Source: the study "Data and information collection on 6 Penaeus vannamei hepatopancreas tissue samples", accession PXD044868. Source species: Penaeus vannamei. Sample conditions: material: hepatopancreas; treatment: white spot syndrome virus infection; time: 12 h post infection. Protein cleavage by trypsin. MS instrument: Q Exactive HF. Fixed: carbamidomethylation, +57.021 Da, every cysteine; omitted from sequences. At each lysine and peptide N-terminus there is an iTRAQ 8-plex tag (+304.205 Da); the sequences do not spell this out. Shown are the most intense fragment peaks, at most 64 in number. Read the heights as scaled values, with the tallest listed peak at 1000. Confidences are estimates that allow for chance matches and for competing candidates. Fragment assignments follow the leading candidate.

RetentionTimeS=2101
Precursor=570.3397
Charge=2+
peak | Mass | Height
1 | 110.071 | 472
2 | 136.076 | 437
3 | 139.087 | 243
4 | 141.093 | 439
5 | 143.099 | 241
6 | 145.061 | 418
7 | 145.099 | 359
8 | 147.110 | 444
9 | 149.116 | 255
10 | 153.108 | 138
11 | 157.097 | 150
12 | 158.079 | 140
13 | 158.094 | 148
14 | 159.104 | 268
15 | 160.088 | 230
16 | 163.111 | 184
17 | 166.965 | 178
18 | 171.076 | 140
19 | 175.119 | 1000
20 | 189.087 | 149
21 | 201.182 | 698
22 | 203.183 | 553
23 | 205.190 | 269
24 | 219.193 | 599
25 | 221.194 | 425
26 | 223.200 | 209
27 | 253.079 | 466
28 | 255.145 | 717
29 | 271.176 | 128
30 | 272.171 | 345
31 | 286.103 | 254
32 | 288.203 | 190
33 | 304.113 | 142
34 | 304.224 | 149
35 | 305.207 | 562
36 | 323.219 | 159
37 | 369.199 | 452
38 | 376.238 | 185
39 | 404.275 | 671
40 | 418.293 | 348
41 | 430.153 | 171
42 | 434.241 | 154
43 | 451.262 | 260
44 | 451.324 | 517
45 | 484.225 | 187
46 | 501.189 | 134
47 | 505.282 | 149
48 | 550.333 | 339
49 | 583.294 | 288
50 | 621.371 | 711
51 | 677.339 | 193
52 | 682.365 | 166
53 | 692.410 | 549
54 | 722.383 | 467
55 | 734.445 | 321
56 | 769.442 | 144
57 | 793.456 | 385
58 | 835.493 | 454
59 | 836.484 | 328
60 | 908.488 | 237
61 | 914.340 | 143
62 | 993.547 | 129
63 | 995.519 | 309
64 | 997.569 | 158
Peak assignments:
m/z 175.12: y1
m/z 255.15: y2-NH3
m/z 722.38: y6
m/z 136.08: Imm-Y
m/z 418.29: b1
m/z 272.17: y2
m/z 158.09: y1-NH3
m/z 769.44: b4
Likeliest peptide: ISTYVPR, fairly confident
Modified residues: only the fixed ones | Chemical formula: C45[13C]7H86N13[15N]O14 | Monoisotopic mass: 1138.6653 Da | Precursor mass error: -0.4 ppm | Matched intensity: 18% | Neutral mass: 1138.665 Da | Termini: one end was not made by the enzyme | Residues the ladder does not order: S2-Y4